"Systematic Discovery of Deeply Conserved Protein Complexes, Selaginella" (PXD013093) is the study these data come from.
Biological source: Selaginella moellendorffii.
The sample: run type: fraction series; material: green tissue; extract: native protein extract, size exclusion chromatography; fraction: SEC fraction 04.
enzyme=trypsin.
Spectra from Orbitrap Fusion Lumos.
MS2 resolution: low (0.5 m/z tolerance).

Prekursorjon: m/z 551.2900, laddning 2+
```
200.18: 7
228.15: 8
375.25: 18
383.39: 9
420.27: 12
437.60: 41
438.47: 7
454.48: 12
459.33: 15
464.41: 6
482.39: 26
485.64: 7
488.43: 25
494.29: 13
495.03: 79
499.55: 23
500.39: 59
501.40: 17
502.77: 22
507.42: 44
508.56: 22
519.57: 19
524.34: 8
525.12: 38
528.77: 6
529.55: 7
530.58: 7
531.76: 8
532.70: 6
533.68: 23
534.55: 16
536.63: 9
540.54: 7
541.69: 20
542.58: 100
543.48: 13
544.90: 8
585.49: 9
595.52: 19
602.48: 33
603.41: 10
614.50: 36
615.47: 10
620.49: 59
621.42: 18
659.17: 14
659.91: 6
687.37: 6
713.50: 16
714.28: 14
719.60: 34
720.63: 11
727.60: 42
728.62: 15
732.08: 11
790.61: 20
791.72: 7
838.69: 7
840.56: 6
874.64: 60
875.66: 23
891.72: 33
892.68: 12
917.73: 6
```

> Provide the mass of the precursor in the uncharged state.
Multiplying (m/z − 1.00728) by 2 gives a neutral mass of 1100.565 Da.

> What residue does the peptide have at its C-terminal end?
Arginine, written R.

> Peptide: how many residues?
Residue count: 9.

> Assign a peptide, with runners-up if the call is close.
NLM[Oxidation]LNPEVR [near certain, 99%]

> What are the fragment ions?
542.58 -> precursor-H2O^2+ | 874.64 -> y7 | 500.39 -> y4 | 727.60 -> y6 | 614.50 -> y5 | 602.48 -> b5 | 482.39 -> y4-H2O | 488.43 -> b4 | 875.66 -> y7 13C | 375.25 -> b3 | 501.40 -> y4 13C | 728.62 -> y6 13C | 603.41 -> b5 13C | 615.47 -> y5 13C | 585.49 -> b5-NH3 | 228.15 -> b2 | 200.18 -> a2

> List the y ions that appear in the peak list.
y4, y5, y6 and y7.